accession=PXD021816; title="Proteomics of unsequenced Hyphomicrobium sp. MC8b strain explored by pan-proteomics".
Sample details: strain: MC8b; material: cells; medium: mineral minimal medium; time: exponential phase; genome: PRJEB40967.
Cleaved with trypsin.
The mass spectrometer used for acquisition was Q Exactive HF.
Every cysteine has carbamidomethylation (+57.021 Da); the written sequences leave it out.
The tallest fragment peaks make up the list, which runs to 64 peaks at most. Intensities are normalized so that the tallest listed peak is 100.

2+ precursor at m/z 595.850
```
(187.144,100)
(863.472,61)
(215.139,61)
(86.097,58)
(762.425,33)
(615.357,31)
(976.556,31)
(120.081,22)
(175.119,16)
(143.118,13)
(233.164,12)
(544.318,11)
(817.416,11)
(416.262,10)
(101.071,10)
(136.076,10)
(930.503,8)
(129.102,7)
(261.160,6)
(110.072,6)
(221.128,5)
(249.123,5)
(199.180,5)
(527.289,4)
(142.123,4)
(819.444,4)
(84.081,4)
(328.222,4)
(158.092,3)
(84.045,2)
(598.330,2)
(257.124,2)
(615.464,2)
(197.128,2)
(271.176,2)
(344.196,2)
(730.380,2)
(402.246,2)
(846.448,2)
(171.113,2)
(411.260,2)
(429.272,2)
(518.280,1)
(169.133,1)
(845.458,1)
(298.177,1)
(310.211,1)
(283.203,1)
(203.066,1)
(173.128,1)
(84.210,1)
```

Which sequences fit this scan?
* TLITFAQGALR, 0.99

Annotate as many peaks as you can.
187.144 = a(2); 863.472 = y(8); 215.139 = b(2); 86.097 = Imm-L/I; 762.425 = y(7); 615.357 = y(6); 976.556 = y(9); 120.081 = Imm-F; 175.119 = y(1); 544.318 = y(5); 416.262 = y(4); 101.071 = Imm-Q; 221.128 = internal TF-CO; 249.123 = internal TF; 527.289 = y(5)-NH3; 328.222 = b(3); 158.092 = y(1)-NH3; 84.045 = Imm-Q-NH3; 598.330 = y(6)-NH3; 257.124 = internal AQG; 197.128 = b(2)-H2O; 271.176 = y(2)-NH3; 846.448 = y(8)-NH3; 411.260 = b(4)-H2O; 429.272 = b(4); 845.458 = y(8)-H2O; 310.211 = b(3)-H2O

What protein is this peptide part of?
Acyl-coenzyme A dehydrogenase (SAMN04488557_4122, A0A1I7NWQ1, Hyphomicrobium facile), residues 548 to 558; the same sequence is also encoded elsewhere (other genes: 1).

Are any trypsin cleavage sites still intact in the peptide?
Missed sites: 0.